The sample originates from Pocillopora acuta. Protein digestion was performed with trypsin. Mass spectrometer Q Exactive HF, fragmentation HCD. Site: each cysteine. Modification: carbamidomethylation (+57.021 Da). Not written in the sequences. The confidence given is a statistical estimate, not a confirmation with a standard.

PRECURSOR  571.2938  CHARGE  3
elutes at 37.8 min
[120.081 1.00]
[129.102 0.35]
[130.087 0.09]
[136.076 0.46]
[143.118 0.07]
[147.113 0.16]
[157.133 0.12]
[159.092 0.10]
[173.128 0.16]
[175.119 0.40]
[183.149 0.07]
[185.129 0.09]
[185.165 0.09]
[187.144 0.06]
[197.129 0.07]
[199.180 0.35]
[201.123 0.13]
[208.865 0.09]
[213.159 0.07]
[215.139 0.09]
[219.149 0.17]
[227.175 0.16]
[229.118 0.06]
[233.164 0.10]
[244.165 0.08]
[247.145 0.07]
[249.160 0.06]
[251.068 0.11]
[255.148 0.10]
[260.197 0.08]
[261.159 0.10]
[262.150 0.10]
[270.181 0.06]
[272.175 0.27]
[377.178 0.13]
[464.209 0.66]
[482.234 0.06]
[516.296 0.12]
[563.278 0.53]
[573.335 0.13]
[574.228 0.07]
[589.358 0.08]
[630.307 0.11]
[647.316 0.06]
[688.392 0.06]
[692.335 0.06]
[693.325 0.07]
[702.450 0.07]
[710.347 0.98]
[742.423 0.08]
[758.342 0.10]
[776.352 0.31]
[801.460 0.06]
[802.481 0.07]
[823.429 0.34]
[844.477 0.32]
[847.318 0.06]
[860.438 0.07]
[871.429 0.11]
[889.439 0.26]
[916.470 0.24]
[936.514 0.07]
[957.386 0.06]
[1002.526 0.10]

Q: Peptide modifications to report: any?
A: None.

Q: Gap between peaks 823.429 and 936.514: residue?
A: Measured gap 113.085 versus residue mass 113.084: a match to leucine or isoleucine (L/I).

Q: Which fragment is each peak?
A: {"y1": 175.119, "y3": 377.178, "y4": 464.209, "y5": 563.278, "y6": 710.347, "y7": 823.429, "y8": 936.514, "b6": 647.316, "b7": 776.352, "b8": 889.439, "b9": 1002.526, "y6-H2O": 692.335, "y6-NH3": 693.325, "b5-H2O": 482.234, "b7-H2O": 758.342, "b8-H2O": 871.429, "internal II-CO": 199.180, "internal FV-CO": 219.149, "internal II": 227.175, "internal IF-CO": 233.164, "internal FV": 247.145, "internal IF": 261.159, "imm. F": 120.081}

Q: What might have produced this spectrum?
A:
  EKGNAFEIIFVSSDR: 0.99